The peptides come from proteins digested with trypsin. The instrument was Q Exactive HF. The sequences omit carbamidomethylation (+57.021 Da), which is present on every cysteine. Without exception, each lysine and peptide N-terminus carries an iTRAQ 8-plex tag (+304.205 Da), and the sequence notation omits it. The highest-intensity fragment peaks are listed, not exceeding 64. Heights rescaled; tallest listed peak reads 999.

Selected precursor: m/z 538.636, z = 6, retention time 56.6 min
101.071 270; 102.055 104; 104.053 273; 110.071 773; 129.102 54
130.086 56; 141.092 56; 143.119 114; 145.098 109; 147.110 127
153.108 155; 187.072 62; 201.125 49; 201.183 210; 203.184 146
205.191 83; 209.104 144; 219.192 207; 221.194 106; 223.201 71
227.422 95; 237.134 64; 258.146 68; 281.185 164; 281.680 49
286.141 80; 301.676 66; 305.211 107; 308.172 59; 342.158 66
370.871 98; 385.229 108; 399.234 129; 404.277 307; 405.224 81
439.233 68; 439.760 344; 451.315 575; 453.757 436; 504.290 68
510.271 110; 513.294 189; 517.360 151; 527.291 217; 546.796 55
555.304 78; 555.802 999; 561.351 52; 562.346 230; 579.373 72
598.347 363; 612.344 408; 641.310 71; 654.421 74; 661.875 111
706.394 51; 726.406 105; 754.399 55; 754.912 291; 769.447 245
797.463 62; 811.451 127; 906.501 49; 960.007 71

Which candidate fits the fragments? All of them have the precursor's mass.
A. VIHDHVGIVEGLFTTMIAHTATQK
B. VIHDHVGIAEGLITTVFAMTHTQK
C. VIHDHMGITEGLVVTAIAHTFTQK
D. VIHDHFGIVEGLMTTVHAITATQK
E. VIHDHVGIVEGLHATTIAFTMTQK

Result: D, VIHDHFGIVEGLMTTVHAITATQK.

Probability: 99%
Peak assignments: {"101.071": "immonium Q", "102.055": "immonium E", "104.053": "immonium M", "110.071": "immonium H", "187.072": "internal EG", "209.104": "internal HA", "237.134": "internal VH", "281.680": "y2-NH3²⁺", "286.141": "internal VEG", "305.211": "cleaved tag", "308.172": "internal VHA", "370.871": "b7³⁺", "385.229": "b4²⁺", "404.277": "b1", "451.315": "y1", "453.757": "b5²⁺", "517.360": "b2", "527.291": "b6²⁺", "546.796": "b7-H2O²⁺", "555.802": "b7²⁺", "562.346": "y2-NH3", "579.373": "y2", "612.344": "b8²⁺", "654.421": "b3", "661.875": "b9²⁺", "706.394": "y17³⁺", "726.406": "b10²⁺", "754.912": "b11²⁺", "769.447": "b4", "811.451": "b12²⁺", "906.501": "b5"}